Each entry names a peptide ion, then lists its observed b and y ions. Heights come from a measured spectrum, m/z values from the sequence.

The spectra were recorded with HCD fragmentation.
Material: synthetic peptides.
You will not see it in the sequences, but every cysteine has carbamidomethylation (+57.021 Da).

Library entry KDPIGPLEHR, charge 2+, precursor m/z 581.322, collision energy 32
```
175.119 : 61.1 y1
244.129 : 49.1 b2
312.178 : 41.9 y2
341.182 : 10.0 b3
354.693 : 7.0 y6 2+
454.266 : 17.7 b4
459.761 : 28.5 y8 2+
651.357 : 18.7 y5
708.379 : 100.0 y6
821.463 : 16.1 y7
918.516 : 42.2 y8
```

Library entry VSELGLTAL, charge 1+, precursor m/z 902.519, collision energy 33
```
132.102 : 8.6 y1
187.108 : 44.6 b2
203.139 : 29.9 y2
304.187 : 30.5 y3
316.150 : 100.0 b3
417.271 : 4.9 y4
429.234 : 31.1 b4
486.256 : 72.4 b5
587.376 : 4.8 y6
599.340 : 25.6 b6
700.388 : 18.1 b7
771.425 : 12.1 b8
```

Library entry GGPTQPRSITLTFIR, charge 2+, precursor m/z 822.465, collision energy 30
```
175.119 : 100.0 y1
212.103 : 7.5 b3
288.203 : 9.5 y2
313.151 : 19.0 b4
435.271 : 7.4 y3
441.209 : 19.3 b5
498.267 : 4.9 b10 2+
536.319 : 6.8 y4
554.809 : 3.7 b11 2+
602.364 : 29.4 y10 2+
605.333 : 10.8 b12 2+
666.393 : 10.2 y11 2+
678.867 : 4.2 b13 2+
694.363 : 13.3 b7
735.409 : 3.1 b14 2+
750.451 : 11.1 y6
765.444 : 7.9 y13 2+
793.954 : 9.2 y14 2+
863.535 : 5.9 y7
894.479 : 6.0 b9
950.567 : 19.7 y8
995.527 : 4.8 b10
1108.611 : 14.0 b11
1209.659 : 16.5 b12
1356.727 : 18.1 b13
1469.811 : 25.4 b14
```

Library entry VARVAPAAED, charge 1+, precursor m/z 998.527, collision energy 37
```
171.113 : 31.0 b2
327.214 : 100.0 b3
426.282 : 21.9 b4
497.319 : 21.5 b5
502.214 : 89.1 y5
573.251 : 22.4 y6
865.489 : 30.2 b9
```